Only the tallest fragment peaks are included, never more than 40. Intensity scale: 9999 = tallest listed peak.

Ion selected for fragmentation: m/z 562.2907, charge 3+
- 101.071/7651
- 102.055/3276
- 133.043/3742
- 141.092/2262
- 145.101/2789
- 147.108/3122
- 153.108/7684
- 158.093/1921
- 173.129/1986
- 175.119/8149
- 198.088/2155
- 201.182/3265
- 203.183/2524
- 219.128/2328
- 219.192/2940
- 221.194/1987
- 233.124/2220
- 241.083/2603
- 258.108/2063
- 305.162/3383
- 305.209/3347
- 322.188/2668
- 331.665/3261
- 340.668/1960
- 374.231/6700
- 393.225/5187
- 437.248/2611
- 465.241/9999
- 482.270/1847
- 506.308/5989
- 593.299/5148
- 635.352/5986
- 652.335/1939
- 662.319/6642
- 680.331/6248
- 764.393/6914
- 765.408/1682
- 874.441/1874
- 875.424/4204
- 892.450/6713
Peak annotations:
immonium Q	101.071
immonium E	102.055
immonium C(cam)	133.043
y1-NH3+	158.093
y1+	175.119
int. QE	258.108
y2-NH3+	305.162
y2+	322.188
y3+	393.225
a1+	437.248
b1+	465.241
y4+	506.308
b2+	593.299
y5+	635.352
a3+	652.335
b3-H2O+	662.319
b3+	680.331
y6+	764.393
y7-H2O+	874.441
y7-NH3+	875.424
y7+	892.450
Peptide matches:
#1 [iTRAQ8plex]-C[Carbamidomethyl]QSLQEELAFR - 99%
Molecular formula: C65[13C]7H117N20[15N]O23S
Calculated monoisotopic mass: 1683.8557 Da
Precursor error: -3.2 ppm
Matched intensity: 64%
Bonds covered: 10 of 10
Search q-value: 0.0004
Precursor neutral mass: 1683.850 Da
Order taken from the database: none

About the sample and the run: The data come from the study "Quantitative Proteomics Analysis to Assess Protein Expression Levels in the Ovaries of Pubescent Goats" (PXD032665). The sample comes from Capra hircus. The proteins were cleaved with trypsin. Source instrument: Q Exactive HF.